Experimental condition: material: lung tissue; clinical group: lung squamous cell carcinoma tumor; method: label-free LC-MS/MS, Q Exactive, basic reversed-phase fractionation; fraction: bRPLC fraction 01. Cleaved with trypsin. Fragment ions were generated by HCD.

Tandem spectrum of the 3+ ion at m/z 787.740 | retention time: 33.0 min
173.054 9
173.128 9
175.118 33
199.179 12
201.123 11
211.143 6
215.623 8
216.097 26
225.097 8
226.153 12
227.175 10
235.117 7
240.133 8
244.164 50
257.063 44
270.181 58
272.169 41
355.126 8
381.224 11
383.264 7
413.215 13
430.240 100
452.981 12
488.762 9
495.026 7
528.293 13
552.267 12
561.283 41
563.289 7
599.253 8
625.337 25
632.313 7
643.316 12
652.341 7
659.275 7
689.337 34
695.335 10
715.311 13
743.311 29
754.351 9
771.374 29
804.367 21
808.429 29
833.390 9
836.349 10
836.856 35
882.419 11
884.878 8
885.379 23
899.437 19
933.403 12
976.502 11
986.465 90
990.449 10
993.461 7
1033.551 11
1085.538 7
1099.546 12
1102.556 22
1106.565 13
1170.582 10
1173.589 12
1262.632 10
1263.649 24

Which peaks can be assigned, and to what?
y2 +PK (244.164) | y3 +H (381.224) | y4 +F (528.293) | y5 +D (643.316) | y6 +Q (771.374) | y7 +Q (899.437) | y8 +S (986.465) | y9 +I (1099.546) | y10 +A (1170.582) | b2 +(+43.01)-II (270.181) | b3 +L (383.264) | b7 (808.429) | b9 +PA (976.502) | b9++ (488.762) | b10 +G (1033.551) | b13 +SAA (1262.632) | y2-H2O (226.153) | y6-NH3 (754.351) | y7-NH3 (882.419) | b11-H2O (1102.556) | b11-NH3++ (552.267) | b12-H2O (1173.589) | internal AGS (216.097)

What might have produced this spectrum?
(+43.01)-IILNSHSPAGSAAISQQDFHPK (0.99)

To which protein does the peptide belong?
Ubiquitin carboxyl-terminal hydrolase 24 (USP24, Q9UPU5), residues 1606 to 1627.